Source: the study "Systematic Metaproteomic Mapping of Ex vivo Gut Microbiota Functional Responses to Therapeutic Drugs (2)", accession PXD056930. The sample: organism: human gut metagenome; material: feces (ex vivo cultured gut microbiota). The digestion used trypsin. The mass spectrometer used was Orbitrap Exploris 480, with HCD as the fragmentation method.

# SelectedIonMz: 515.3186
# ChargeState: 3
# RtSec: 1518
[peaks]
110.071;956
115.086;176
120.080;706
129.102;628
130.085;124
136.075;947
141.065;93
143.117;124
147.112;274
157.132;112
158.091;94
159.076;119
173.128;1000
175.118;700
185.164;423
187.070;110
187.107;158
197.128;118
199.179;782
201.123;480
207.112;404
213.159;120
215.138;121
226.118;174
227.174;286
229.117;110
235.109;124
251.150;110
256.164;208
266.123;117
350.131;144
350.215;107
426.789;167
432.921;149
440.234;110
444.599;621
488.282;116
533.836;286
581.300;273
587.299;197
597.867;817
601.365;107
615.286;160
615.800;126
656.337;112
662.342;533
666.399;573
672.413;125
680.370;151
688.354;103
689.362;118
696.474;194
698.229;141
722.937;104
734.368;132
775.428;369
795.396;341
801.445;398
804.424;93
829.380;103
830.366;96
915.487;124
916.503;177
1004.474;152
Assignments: 175.118 [y1] | 696.474 [y6] | 426.789 [y7^2] | 533.836 [y9^2] | 597.867 [y10^2] | 666.399 [y11^2] | 444.599 [y11^3] | 722.937 [y12^2] | 213.159 [b2] | 350.215 [b3] | 158.091 [y1-NH3] | 185.164 [a2] | 110.071 [immonium H]
What it could be: {"VLHQVDRPVLIVR": "high, 99%"}
Formula: C70H122N22O17
Theoretical neutral mass: 1542.9358 Da
Mass error: -1.2 ppm
Share of listed intensity explained: 30%